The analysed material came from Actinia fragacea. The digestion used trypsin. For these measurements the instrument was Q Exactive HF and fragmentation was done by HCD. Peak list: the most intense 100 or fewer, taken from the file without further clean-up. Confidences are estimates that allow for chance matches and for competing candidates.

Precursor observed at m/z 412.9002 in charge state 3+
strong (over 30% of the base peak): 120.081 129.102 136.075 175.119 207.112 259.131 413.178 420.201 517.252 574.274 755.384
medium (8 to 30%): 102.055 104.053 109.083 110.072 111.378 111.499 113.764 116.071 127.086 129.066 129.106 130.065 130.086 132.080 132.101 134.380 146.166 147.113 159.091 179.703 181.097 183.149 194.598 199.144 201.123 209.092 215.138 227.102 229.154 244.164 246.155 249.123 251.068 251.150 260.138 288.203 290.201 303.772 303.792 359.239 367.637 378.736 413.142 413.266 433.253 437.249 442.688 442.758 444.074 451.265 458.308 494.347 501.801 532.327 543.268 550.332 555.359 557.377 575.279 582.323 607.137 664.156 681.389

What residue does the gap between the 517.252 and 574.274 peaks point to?
Difference 57.022, in line with glycine (G) (residue mass 57.021).

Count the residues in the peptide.
It contains 12 residues.

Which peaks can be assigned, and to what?
y1 +R = 175.119, y4 +GMG = 420.201, y5 +P = 517.252, y5^2 = 259.131, y6 +G = 574.274, b2 +LH = 251.150, b4 +SL = 451.265, b5 +V = 550.332, b4-H2O = 433.253, b5-H2O = 532.327, HSLV internal = 437.249, Imm-M = 104.053, Imm-H = 110.072, y6 M+1 = 575.279

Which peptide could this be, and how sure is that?
#1 LHSLVIGPGMGR [99%]

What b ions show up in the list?
b2, b4 and b5.

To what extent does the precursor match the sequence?
Since the calculated m/z is 412.9009, the error works out to -1.7 ppm.

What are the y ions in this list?
y1, y4, y5 and y6.

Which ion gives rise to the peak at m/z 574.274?
m/z 574.274: y6, the last 6 residues (GPGMGR), charge 1+.